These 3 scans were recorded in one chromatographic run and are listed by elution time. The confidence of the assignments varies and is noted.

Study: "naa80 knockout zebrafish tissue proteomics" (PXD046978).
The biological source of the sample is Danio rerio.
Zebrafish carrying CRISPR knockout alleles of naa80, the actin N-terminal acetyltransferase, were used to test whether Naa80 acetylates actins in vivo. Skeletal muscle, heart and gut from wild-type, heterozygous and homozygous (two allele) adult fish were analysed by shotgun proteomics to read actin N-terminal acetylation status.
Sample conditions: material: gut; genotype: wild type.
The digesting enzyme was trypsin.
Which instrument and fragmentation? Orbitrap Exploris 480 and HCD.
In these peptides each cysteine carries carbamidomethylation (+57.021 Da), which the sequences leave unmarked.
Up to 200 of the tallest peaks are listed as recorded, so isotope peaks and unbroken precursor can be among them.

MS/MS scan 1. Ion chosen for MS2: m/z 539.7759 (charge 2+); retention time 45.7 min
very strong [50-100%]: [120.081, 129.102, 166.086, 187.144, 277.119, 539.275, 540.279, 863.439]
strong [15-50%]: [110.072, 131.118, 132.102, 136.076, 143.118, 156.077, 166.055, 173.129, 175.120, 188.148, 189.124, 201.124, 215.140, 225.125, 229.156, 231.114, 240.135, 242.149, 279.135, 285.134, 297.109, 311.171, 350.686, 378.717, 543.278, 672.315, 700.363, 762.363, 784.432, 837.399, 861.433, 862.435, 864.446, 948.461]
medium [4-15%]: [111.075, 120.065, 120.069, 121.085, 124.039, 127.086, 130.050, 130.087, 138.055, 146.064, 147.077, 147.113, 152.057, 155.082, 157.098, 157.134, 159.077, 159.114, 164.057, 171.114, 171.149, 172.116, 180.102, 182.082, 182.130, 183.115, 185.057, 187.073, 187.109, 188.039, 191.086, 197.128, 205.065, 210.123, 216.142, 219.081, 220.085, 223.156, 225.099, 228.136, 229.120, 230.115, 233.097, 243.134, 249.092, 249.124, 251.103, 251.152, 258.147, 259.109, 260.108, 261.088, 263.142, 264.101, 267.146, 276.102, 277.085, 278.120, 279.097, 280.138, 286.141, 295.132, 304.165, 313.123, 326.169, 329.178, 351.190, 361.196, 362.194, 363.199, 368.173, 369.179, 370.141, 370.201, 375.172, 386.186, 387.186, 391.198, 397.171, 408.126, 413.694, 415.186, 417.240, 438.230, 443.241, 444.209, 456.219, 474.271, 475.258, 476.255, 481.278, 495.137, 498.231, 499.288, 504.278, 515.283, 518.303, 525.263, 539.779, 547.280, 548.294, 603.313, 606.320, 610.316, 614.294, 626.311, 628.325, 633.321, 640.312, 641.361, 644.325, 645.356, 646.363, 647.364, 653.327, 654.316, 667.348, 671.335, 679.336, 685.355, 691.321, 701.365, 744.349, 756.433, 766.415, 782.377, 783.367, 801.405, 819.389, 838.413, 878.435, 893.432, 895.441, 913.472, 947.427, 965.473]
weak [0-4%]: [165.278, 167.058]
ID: LQKEEGVEF
P(correct): 99%
Modified residues: none | Share of listed intensity explained: 22% | Source protein: Isoleucine--tRNA ligase, cytoplasmic (iars1, A0A8N7UZX0) | Position in protein: 670-678 | Protein's organism: Danio rerio
Matched peaks: 120.081 -> imm. F; 121.085 -> imm. F isotope; 166.086 -> y1+; 225.125 -> b2-NH3+; 242.149 -> b2+; 277.119 -> y2-H2O+; 278.120 -> y2-H2O+ isotope; 286.141 -> internal EGV; 295.132 -> y2+; 369.179 -> internal KEE-H2O; 387.186 -> internal KEE; 415.186 -> internal EEGV; 444.209 -> internal KEEG; 481.278 -> b4-H2O+; 499.288 -> b4+; 539.779 -> prec++; 610.316 -> b5-H2O+; 628.325 -> b5+; 667.348 -> b6-H2O+; 685.355 -> b6+; 766.415 -> b7-H2O+; 784.432 -> b7+; 819.389 -> y7-H2O+; 837.399 -> y7+; 895.441 -> b8-H2O+; 913.472 -> b8+; 965.473 -> y8+

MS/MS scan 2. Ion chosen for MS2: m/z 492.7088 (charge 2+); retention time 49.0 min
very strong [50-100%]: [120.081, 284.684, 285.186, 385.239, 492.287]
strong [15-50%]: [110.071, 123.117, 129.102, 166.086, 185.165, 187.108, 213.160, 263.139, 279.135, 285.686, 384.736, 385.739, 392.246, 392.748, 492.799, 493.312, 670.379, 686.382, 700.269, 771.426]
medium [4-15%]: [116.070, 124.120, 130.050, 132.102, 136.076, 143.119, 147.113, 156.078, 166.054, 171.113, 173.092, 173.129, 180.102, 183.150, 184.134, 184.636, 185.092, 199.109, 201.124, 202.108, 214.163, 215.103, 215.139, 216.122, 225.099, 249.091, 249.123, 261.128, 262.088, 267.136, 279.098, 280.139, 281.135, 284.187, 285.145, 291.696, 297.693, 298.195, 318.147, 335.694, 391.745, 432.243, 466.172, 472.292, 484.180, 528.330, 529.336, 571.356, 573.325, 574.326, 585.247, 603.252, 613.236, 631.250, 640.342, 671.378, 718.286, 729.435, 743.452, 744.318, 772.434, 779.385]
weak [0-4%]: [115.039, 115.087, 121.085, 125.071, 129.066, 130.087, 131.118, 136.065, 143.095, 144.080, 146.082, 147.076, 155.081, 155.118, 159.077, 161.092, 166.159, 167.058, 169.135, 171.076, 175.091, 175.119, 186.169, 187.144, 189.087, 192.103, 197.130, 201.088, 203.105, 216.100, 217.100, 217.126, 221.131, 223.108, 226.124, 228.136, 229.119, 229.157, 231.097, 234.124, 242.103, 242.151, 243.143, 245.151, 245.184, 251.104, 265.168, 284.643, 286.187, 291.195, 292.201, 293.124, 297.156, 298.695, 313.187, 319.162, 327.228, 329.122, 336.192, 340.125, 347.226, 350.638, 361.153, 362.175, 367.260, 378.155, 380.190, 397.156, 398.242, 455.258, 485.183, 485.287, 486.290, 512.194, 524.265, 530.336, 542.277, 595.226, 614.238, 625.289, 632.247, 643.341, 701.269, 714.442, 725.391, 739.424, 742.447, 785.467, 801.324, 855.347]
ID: HSDGSFSTF
P(correct): 70%
Matched peaks: 110.071 -> imm. H; 120.081 -> imm. F; 121.085 -> imm. F isotope; 166.086 -> y1+; 225.099 -> b2+; 249.123 -> y2-H2O+; 267.136 -> y2+; 340.125 -> b3+; 350.638 -> b7-H2O++; 466.172 -> b5-H2O+; 484.180 -> b5+; 485.183 -> b5+ isotope; 603.252 -> a6+; 613.236 -> b6-H2O+; 614.238 -> b6-H2O+ isotope; 631.250 -> b6+; 632.247 -> b6+ isotope; 700.269 -> b7-H2O+; 701.269 -> b7-H2O+ isotope; 718.286 -> b7+; 801.324 -> b8-H2O+

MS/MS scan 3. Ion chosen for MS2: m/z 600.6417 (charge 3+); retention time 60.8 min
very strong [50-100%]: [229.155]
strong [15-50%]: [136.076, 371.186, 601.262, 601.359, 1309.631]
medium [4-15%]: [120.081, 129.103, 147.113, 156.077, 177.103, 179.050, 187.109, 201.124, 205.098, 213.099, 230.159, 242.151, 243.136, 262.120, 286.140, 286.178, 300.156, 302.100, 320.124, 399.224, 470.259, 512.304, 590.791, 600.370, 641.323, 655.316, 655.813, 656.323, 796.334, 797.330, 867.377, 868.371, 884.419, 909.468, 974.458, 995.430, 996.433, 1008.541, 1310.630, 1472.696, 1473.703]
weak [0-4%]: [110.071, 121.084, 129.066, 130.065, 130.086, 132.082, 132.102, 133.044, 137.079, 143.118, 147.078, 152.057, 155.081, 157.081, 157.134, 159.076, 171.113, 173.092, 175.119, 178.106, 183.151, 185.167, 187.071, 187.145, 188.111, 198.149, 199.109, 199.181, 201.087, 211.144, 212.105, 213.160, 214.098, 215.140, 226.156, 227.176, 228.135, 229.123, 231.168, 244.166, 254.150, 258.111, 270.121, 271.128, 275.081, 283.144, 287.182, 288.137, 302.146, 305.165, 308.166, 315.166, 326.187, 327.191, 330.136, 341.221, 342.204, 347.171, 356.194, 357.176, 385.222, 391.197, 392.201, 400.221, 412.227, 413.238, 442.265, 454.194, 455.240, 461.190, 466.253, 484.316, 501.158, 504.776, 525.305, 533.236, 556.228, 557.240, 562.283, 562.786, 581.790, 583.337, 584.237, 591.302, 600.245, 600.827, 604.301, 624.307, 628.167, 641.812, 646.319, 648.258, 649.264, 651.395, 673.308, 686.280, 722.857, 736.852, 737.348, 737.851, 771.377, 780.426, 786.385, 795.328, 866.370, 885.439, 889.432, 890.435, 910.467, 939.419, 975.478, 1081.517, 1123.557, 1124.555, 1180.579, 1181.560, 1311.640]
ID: KPKPEAEEVDGEYVPL
P(correct): 99%
Modified residues: none | Share of listed intensity explained: 38% | Source protein: Glyoxylate reductase/hydroxypyruvate reductase (grhpra, Q504F9) | Position in protein: 186-201 | Protein's organism: Danio rerio
Matched peaks: 132.102 -> y1+; 136.076 -> imm. Y; 137.079 -> imm. Y isotope; 211.144 -> y2-H2O+; 226.156 -> b2+; 229.155 -> y2+; 230.159 -> y2+ isotope; 302.100 -> internal DGE; 455.240 -> b8++; 504.776 -> b9++; 556.228 -> internal PEAEE; 562.283 -> b10++; 562.786 -> b10++ isotope; 581.790 -> b11-H2O++; 590.791 -> b11++; 646.319 -> b12-H2O++; 655.316 -> b12++; 655.813 -> b12++ isotope; 736.852 -> b13++; 737.348 -> b13++ isotope; 737.851 -> b13++ 2nd isotope; 780.426 -> b7+; 786.385 -> b14++; 909.468 -> b8+; 910.467 -> b8+ isotope; 1008.541 -> b9+; 1123.557 -> b10+; 1124.555 -> b10+ isotope; 1180.579 -> b11+; 1309.631 -> b12+; 1310.630 -> b12+ isotope; 1311.640 -> b12+ 2nd isotope; 1472.696 -> b13+; 1473.703 -> b13+ isotope